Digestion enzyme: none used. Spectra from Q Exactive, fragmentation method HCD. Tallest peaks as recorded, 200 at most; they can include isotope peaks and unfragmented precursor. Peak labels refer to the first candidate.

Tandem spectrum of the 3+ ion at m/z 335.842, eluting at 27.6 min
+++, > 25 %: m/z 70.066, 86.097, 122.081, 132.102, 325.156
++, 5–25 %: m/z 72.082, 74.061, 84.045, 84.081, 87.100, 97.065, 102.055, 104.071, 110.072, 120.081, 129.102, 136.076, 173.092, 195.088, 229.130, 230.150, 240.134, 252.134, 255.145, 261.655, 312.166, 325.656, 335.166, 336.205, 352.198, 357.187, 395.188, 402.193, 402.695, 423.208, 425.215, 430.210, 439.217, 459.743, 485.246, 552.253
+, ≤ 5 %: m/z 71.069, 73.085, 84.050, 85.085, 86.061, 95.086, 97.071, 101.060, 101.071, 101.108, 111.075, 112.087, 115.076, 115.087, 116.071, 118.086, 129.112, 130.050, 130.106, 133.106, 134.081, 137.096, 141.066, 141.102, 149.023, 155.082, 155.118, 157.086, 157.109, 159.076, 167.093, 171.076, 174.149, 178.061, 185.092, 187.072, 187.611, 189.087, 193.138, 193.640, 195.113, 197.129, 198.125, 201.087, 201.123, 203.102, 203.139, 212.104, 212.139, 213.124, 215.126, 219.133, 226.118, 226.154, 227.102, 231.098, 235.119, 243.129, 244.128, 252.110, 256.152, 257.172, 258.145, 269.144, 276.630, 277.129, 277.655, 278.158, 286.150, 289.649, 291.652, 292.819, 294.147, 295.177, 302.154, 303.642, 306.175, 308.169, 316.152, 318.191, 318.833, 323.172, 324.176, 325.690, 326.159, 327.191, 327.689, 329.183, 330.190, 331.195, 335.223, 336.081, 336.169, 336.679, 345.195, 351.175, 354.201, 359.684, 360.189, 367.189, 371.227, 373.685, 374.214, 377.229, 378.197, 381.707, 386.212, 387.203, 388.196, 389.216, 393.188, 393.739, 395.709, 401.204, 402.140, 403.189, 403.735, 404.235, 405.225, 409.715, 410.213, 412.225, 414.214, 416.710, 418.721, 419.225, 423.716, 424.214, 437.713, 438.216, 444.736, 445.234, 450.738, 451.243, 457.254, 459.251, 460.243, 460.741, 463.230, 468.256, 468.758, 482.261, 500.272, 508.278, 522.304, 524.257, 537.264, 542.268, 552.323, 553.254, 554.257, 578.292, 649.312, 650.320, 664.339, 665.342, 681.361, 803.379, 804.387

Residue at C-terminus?
That is leucine or isoleucine (L/I).

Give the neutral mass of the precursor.
1004.504 Da = 3 × (m/z − 1.00728).

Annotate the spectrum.
ion	m/z
y1 +L	132.102
y2 +A	203.139
b2 +RE	286.150
b3 +H	423.208
b4 +E	552.253
b4^2+	276.630
b5^2+ +P	325.156
b6^2+ +P	373.685
b7 +G	803.379
b7^2+	402.193
b8^2+ +A	437.713
b3-H2O^2+	203.102
b5-H2O^2+	316.152
b7-H2O^2+	393.188
a1	129.112
a4	524.257
int PG	155.082
int PP	195.113
int PGA	226.118
int EP	227.102
int PPG	252.134
int PPGA	323.172
imm P	70.066
imm E-H2O	84.045
imm L/I	86.097
imm E	102.055
imm H	110.072
imm R-NH3	112.087
imm P M+1	71.069
imm L/I M+1	87.100
imm H M+1	111.075
y1 M+1	133.106
b4^2+ M+1	277.129
int PPGA M+1	324.176
b5^2+ M+1	325.656
b5^2+ M+2	326.159
b7^2+ M+1	402.695
b3 M+1	424.214
b8^2+ M+1	438.216
b4 M+1	553.254
b4 M+2	554.257
b7 M+1	804.387

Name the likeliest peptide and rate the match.
#1 REHEPPGAL, probability 99%
Likely also present: AERQPLGHV, 3+, precursor 336.19. Ions: y1 118.086, b2 201.087, y2 255.145, y3 312.166, b3 357.187, b4 485.246, y5 522.304